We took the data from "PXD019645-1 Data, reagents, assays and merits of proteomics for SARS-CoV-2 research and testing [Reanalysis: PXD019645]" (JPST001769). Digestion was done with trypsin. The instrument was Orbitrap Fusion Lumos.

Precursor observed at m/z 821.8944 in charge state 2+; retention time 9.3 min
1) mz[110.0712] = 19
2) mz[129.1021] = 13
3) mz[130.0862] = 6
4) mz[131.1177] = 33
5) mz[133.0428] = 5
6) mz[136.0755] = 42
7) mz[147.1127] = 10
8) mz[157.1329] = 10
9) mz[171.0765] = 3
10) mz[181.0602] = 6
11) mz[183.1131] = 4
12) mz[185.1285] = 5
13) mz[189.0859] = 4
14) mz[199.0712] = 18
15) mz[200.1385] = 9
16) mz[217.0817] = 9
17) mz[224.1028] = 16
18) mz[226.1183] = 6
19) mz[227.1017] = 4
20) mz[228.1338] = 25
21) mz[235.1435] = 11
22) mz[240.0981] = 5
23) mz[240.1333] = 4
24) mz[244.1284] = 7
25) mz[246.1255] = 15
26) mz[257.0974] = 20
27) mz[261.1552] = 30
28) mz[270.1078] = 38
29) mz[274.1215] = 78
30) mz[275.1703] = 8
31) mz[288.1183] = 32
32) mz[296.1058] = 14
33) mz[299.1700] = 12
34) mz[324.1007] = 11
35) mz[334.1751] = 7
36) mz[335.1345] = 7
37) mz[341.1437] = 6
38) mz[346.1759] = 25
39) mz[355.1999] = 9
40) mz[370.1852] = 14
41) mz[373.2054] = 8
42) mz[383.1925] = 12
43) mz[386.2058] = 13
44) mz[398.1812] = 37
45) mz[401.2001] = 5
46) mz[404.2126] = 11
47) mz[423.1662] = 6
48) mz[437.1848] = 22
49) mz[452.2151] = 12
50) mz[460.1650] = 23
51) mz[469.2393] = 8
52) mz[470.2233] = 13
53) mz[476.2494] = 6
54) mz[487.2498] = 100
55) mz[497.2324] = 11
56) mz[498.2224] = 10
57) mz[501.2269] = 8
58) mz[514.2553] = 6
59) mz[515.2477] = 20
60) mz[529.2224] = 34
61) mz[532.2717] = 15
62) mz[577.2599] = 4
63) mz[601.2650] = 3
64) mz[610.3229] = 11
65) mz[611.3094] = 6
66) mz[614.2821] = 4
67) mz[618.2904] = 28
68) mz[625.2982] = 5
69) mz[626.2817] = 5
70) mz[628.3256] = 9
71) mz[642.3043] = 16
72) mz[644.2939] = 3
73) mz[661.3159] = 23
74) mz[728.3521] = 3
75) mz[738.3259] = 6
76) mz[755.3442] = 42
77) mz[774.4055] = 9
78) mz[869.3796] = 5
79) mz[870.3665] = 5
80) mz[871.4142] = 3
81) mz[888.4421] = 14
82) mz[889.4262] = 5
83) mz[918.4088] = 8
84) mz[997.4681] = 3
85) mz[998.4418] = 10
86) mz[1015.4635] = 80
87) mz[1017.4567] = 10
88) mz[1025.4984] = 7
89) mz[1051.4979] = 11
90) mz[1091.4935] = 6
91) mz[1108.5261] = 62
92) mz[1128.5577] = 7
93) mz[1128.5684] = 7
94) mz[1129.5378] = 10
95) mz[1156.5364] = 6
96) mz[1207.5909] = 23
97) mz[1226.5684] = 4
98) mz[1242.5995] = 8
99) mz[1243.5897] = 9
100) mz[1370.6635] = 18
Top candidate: ESALNLPYHMPENK 99%
Mass error: -4.8 ppm
Matched intensity: 55%
Cleavages seen: 11 of 13
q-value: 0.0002
Precursor neutral mass: 1641.774 Da
What each peak is:
mz,ion
487.2498,y4
1015.4635,y8
755.3442,y6
136.0755,imm. Y
270.1078,b3-H2O
398.1812,int. PYH
529.2224,int. PYHM
288.1183,b3
261.1552,y2
618.2904,y5
228.1338,int. LN
515.2477,b5
110.0712,imm. H
199.0712,b2-H2O
888.4421,b8
129.1021,y1-H2O
470.2233,y4-NH3
299.1700,int. ALN
383.1925,b4-H2O
497.2324,b5-H2O
610.3229,b6-H2O
498.2224,b5-NH3
998.4418,y8-NH3
157.1329,int. AL-CO
147.1127,y1
200.1385,int. LN-CO
217.0817,b2
628.3256,b6
918.4088,y7
373.2054,a4
1242.5995,y10
469.2393,y4-H2O
1025.4984,b9
244.1284,y2-NH3
1128.5577,y9
738.3259,y6-NH3
1156.5364,b10
341.1437,int. PEN
130.0862,y1-NH3
611.3094,b6-NH3
401.2001,b4
185.1285,int. AL
227.1017,int. PE
189.0859,a2
997.4681,y8-H2O
601.2650,y5-NH3
871.4142,b8-NH3